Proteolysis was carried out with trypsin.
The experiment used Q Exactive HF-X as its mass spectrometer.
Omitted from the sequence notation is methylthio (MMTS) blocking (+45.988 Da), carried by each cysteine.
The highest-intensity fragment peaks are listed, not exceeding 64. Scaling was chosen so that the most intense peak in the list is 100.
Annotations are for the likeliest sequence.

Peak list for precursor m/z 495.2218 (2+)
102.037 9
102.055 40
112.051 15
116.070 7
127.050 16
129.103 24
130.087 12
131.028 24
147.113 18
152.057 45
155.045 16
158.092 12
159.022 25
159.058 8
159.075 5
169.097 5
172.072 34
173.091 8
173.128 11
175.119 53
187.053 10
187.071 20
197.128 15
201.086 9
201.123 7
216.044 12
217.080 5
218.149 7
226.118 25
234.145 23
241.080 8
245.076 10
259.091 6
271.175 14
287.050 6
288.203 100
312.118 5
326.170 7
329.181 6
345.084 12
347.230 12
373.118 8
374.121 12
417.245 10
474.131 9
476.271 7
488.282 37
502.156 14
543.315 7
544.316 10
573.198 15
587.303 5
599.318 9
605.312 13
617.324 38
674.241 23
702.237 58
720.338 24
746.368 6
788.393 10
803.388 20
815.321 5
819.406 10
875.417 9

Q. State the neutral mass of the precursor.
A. 988.429 Da, found by subtracting 1.00728 from the m/z and multiplying the difference by 2.

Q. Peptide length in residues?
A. Residue count: 8.

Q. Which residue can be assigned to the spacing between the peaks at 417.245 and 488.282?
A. The step is 71.037; alanine (A) has residue mass 71.037 and matches it.

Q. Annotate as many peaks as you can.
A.
y_1 +R	175.119
y_2 +L	288.203
y_3 +E	417.245
y_4 +A	488.282
b_4	502.156
b_5 +A	573.198
b_6 +E	702.237
b_7 +L	815.321
y_1-NH3	158.092
y_2-NH3	271.175
a_6	674.241
imm(E)	102.055

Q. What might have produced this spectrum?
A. [-17.0265]-QQM[+15.9949]DAELR
Confidence: 95%

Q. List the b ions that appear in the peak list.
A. b4, b5, b6 and b7.